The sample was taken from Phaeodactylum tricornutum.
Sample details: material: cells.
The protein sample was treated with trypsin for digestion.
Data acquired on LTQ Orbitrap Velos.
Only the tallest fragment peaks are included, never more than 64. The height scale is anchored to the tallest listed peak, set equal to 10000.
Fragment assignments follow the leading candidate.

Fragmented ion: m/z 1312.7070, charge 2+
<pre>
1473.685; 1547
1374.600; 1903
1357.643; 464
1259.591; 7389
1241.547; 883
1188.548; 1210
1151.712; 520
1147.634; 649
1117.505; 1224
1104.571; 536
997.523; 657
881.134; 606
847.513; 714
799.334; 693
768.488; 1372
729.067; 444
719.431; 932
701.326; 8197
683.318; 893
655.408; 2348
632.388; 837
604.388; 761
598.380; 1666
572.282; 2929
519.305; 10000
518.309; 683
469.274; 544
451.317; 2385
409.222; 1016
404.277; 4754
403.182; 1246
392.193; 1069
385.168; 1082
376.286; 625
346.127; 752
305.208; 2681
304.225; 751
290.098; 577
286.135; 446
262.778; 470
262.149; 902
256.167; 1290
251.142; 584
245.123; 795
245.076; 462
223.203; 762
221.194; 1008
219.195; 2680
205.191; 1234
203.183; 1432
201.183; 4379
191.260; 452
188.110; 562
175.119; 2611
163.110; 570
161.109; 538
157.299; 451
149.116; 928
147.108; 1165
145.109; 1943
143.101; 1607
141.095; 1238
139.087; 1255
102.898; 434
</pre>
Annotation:
b2	519.305
y5	701.326
y11	1259.591
b1	404.277
y4	572.282
y1	175.119
y12	1374.600
y13	1473.685
y9	1117.505
y10	1188.548
y3-NH3	392.193
y3	409.222
b4	719.431
y2	262.149
y5-H2O	683.318
b3	632.388
y2-NH3	245.123
a3	604.388
y6-NH3	799.334
a1	376.286
b5	1151.712
int(DE)	245.076
Possible identities: {"[+304.2054]-VDISK[+304.2054]VDAASITDEYFSR": "99%"}
Mods: an iTRAQ 8-plex tag on the N-terminus and an iTRAQ 8-plex tag on K5
Calculated monoisotopic mass: 2623.3955 Da
Precursor mass error: +1.5 ppm
Explained intensity: 52%
Backbone bonds with an ion: 14 of 17
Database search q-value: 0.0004
Protein match: 60S ribosomal protein L6 (PTTT1_LOCUS46281, A0A8J9TCI9)
Location: 107-124
Order not shown by the fragments: S10-D13